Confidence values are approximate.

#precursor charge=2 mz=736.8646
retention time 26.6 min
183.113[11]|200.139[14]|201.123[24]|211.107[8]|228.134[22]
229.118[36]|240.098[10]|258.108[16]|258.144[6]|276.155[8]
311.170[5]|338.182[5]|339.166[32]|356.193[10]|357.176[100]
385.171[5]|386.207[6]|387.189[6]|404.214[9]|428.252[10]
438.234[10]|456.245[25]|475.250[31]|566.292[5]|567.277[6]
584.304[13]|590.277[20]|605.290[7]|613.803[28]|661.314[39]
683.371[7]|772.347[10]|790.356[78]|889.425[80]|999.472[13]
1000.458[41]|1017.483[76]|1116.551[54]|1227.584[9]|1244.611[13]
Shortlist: {"VEQVQVEADAQEK": "very high"}
Modified residues: none
Molecular formula: C61H101N17O25
Calculated mass: 1471.7155 Da
Taxon: Homo sapiens
Measured neutral mass: 1471.715 Da
Peak annotations:
mz,ion
200.139,internal QV-CO
201.123,a2
211.107,b2-H2O
228.134,internal QV
229.118,b2
240.098,internal EQ-H2O
258.108,internal EQ
258.144,y2-H2O
276.155,y2
339.166,b3-H2O
356.193,internal QVQ
357.176,b3
386.207,y3-H2O
387.189,y3-NH3
404.214,y3
428.252,a4
438.234,b4-H2O
456.245,b4
475.250,y4
566.292,b5-H2O
567.277,b5-NH3
584.304,b5
590.277,y5
613.803,y11-H2O^2
661.314,y6
683.371,b6
772.347,y7-H2O
790.356,y7
889.425,y8
999.472,y9-H2O
1000.458,y9-NH3
1017.483,y9
1116.551,y10
1227.584,y11-NH3
1244.611,y11

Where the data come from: The origin of the sample is Homo sapiens. Fragmentation type: HCD.